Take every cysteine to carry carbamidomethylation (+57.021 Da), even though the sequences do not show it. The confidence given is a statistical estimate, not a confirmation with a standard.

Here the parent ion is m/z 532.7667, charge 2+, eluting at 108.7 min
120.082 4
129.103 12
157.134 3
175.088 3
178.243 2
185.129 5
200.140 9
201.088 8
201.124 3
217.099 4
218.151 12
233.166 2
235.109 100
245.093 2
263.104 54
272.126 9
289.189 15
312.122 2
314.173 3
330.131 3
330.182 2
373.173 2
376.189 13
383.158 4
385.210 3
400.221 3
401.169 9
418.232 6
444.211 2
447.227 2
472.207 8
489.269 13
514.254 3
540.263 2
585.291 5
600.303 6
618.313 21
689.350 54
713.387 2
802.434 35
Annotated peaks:
y(2) 218.15
y(3) 289.19
y(4) 418.23
y(5) 489.27
y(6) 618.31
y(7) 689.35
y(8) 802.43
b(2) 263.10
b(3) 376.19
b(4) 447.23
y(2)-H2O 200.14
y(2)-NH3 201.12
y(4)-H2O 400.22
y(6)-H2O 600.30
b(2)-H2O 245.09
a(2) 235.11
int. LA-CO 157.13
int. LA 185.13
int. AE 201.09
int. AEA 272.13
int. EAE-H2O 312.12
int. LAE 314.17
int. EAE 330.13
int. LAEA 385.21
int. AEAE 401.17
imm(F) 120.08
Candidates, best first:
  DFLAEAEAKA (0.99)
Modifications: none | Calculated monoisotopic mass: 1063.5186 Da | Mass error: +0.2 ppm | Cleavages seen: 7 of 9 | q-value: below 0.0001 | Organism: Caenorhabditis elegans | Order not shown by the fragments: D1-F2, K9-A10

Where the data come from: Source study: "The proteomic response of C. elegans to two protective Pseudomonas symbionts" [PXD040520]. The material is from Caenorhabditis elegans. Conditions of this sample: material: whole body; genotype: wild type; treatment: Pseudomonas lurida MYb11; time: 12 h post L4 (young adult); medium: peptone-free medium plates. Proteolysis was carried out with trypsin. MS2 spectra: HCD, acquired on Orbitrap Fusion Lumos.